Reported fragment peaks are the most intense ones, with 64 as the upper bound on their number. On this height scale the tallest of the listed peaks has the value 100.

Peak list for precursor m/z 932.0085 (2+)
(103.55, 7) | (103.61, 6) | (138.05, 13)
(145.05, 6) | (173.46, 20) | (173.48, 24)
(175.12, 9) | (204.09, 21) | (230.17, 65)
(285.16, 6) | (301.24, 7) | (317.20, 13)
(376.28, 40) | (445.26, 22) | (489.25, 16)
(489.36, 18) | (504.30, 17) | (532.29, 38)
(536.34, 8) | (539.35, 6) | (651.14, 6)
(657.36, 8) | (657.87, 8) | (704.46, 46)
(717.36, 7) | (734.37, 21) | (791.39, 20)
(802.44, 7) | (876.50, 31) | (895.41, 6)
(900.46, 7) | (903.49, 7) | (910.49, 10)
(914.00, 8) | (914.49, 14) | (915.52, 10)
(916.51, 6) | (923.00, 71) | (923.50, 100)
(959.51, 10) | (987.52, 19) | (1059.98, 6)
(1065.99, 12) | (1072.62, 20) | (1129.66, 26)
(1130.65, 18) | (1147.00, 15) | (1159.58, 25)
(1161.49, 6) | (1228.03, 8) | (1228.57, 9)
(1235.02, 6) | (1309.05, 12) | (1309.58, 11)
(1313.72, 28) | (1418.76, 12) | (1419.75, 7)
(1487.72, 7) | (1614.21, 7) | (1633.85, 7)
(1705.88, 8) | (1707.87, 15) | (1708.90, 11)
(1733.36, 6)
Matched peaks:
y1 376.28
y2 489.36
y4 704.46
y6 876.50
y8 1072.62
y9 1129.66
y11 1418.76
b1 317.20
b2 445.26
b3 532.29
b4 734.37
b5 791.39
b7 987.52
b9 1159.58
b12 1487.72
y5-17 802.44
y10-18 1313.72
y10-18(2+) 657.36
a3 504.30
a7 959.51
precursor-18(2+) 923.00
precursor-17(2+) 923.50
cleaved tag 230.17
y10-18(2+)+i 657.87
Sequence: [+229.1629]-SQSW[+15.9949]GPVGDNTLK[+229.1629]
Reliability: 90%
Modifications: a TMT 6/10/11-plex tag on the N-terminus, oxidation on W4 and a TMT 6/10/11-plex tag on K13; Molecular formula: C76[13C]8H133N19[15N]2O26; Matched intensity: 63%; Bond coverage: 9 of 12; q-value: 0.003; Residues whose order the peaks leave open: P6-V7, G8-D9, N10-T11

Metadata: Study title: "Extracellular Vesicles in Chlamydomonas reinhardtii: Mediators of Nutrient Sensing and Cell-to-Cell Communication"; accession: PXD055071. In terms of species, the sample is from Chlamydomonas reinhardtii. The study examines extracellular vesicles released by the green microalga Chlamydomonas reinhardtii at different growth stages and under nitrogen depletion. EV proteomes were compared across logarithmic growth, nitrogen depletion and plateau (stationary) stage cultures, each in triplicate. Recorded for this sample: material: extracellular vesicles from culture medium. Protein cleavage by trypsin. The instrument in this experiment was Orbitrap Fusion; ions were fragmented by HCD.